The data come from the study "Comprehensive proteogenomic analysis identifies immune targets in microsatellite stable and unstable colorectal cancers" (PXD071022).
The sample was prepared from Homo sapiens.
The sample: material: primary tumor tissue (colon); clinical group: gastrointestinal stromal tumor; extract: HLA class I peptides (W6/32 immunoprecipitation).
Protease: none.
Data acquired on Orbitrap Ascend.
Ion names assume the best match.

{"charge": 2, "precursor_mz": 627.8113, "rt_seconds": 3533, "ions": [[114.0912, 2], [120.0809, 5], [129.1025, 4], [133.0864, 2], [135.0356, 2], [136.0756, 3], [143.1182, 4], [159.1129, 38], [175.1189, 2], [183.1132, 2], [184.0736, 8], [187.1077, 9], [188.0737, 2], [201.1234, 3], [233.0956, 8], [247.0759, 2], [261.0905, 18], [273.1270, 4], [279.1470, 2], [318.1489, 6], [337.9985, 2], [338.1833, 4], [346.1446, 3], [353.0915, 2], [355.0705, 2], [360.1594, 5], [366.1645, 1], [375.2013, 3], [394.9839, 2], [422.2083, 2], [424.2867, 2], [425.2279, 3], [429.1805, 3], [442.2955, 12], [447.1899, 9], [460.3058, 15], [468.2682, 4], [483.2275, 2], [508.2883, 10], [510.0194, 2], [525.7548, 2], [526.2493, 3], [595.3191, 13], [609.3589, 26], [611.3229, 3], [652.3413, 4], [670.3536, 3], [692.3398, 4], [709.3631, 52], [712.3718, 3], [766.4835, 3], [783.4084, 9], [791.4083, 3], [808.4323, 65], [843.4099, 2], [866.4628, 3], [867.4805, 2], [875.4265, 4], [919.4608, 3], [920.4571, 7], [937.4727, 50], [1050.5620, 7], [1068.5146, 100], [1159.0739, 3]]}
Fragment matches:
mz,ion
136.08,Y immonium
159.11,a2
175.12,y1
187.11,b2
233.10,int. ME-CO
261.09,int. ME
318.15,b3
338.18,y2
360.16,int. VME
429.18,b4-H2O
447.19,b4
508.29,y4
525.75,y9-H2O++
526.25,y9-NH3++
595.32,y5
692.34,y6-NH3
709.36,y6
791.41,y7-NH3
808.43,y7
919.46,y8-H2O
937.47,y8
1068.51,y9
Best hit: SVMEVNSGIYR
Estimated confidence: firm, 99%
Mods: none
Chemical formula: C53H87N15O18S
Matched intensity: 70%
Backbone bonds with an ion: 8 of 10
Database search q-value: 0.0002
Species: Homo sapiens
Observed mass: 1253.608 Da